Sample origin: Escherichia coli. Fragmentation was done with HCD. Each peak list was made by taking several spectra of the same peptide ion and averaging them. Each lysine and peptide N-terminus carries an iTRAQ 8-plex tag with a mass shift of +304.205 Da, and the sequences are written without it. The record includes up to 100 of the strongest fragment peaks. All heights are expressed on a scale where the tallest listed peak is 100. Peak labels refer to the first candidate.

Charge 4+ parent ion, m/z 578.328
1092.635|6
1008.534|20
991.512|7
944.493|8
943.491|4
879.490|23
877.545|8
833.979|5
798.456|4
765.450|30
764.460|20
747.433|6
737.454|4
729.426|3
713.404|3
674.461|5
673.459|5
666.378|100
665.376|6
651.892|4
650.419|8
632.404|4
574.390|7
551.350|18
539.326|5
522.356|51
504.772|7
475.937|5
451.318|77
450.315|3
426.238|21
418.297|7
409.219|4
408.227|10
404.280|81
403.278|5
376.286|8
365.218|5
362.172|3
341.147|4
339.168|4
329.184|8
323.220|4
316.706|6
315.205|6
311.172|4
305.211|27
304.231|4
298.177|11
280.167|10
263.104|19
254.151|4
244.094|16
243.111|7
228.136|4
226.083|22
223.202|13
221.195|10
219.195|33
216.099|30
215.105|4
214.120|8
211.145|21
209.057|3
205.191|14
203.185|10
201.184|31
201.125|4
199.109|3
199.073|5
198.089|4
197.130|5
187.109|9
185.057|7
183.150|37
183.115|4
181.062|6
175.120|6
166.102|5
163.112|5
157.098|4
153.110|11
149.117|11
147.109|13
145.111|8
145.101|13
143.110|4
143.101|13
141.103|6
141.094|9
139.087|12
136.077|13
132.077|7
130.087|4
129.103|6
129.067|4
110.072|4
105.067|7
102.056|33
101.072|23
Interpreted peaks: 451.318 [y1+ +K], 522.356 [y2+ +A], 650.419 [y3+ +Q], 764.460 [y4+ +N], 877.545 [y5+ +I], 1092.635 [y7+ +SQ], 651.892 [y9++ +PL], 404.280 [b1+ +V], 551.350 [b2+ +F], 666.378 [b3+ +D], 765.450 [b4+ +V], 879.490 [b5+ +N], 1008.534 [b6+ +E], 632.404 [y3-H2O+], 747.433 [b4-H2O+], 991.512 [b6-NH3+], 376.286 [a1+], 737.454 [a4+], 280.167 [int. PLS-H2O], 298.177 [int. PLS], 311.172 [int. LSQ-H2O], 329.184 [int. LSQ], 341.147 [int. NEP], 362.172 [int. FDV], 426.238 [int. PLSQ], 539.326 [int. PLSQI], 101.072 [Q immonium], 102.056 [E immonium], 305.211 [intact tag]
Interpretation: VFDVNEPLSQINQAK
Est. probability: 99%
PTMs: only the fixed ones